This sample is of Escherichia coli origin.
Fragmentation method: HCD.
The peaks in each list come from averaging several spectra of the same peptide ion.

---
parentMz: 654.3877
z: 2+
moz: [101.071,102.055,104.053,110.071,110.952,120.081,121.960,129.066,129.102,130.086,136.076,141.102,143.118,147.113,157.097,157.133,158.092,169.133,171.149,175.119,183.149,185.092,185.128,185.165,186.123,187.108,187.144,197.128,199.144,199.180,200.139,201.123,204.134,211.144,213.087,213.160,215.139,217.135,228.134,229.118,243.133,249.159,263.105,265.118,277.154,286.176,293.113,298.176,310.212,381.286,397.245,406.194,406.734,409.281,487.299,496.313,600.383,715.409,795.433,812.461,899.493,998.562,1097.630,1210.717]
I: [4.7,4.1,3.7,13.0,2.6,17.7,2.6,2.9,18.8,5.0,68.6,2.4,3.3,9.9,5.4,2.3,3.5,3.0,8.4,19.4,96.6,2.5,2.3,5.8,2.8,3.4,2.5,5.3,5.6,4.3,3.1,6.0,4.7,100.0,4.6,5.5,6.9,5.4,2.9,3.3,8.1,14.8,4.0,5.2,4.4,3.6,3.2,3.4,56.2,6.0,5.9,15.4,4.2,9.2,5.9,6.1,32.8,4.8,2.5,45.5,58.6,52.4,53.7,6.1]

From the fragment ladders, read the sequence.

The neutral mass of the precursor (m/z 654.3877, 2+) is 1306.761 Da.

For the y series, read from the C-terminus and start from water plus a proton (19.018):
y1 175.119: +156.101 = R
y? 487.299: +312.180 = an unassigned stretch
y? 600.383: +113.084 = L/I
y? 715.409: +115.026 = D
y? 812.461: +97.052 = P
y? 899.493: +87.032 = S
y? 998.562: +99.069 = V
y? 1097.630: +99.068 = V
y? 1210.717: +113.087 = L/I
Last y -> MH+ (whole peptide): 97.05 = P

Starting from a proton (1.007), the b series reads from the N-terminus:
b2 211.144: +210.137 = maybe L/I + P; order not shown
b3 310.212: +99.068 = V
b4 409.281: +99.069 = V
b5 496.313: +87.032 = S

That gives PLVVSPDL[312.180 Da]R; these steps do not settle the rest. Any L could be I.

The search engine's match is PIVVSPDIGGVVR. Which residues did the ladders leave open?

- GGVV: calculated 312.180, observed 312.180
Calculated mass 1306.761 Da; observed 1306.761 Da.

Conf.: 99%
Peak assignments: 175.119 is y1, 487.299 is y5, 600.383 is y6, 715.409 is y7, 812.461 is y8, 406.734 is y8^2, 899.493 is y9, 998.562 is y10, 1097.630 is y11, 1210.717 is y12, 211.144 is b2, 310.212 is b3, 409.281 is b4, 496.313 is b5, 158.092 is y1-NH3, 795.433 is y8-NH3, 183.149 is a2, 381.286 is a4, 129.102 is int. GV-CO, 157.097 is int. GV, 171.149 is int. VV-CO, 185.092 is int. SP, 185.165 is int. IV-CO, 187.108 is int. VS, 199.144 is int. VV, 201.123 is int. DI-CO, 213.087 is int. PD, 213.160 is int. IV, 228.134 is int. IGG, 229.118 is int. DI, 286.176 is int. VVS